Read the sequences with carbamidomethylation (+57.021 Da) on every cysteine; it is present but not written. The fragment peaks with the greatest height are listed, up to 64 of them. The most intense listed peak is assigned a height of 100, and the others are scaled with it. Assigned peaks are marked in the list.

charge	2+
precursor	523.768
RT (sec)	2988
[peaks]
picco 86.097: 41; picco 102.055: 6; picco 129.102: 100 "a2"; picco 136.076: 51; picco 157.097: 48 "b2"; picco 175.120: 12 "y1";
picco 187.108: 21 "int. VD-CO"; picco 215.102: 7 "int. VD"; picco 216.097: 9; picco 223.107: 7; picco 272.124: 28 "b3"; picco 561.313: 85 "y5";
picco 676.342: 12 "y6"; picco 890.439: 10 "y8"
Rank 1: GVDVDPAAFR, 0.99
PTMs: none | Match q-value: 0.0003 | Order taken from the database: G1-V2, P6-F9

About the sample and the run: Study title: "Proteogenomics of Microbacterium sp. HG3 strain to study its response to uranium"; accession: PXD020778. The material is from Microbacterium sp. Experimental condition: strain: HG3. Peptides were produced with trypsin as the protease. The mass spectrometer used for acquisition was Q Exactive HF.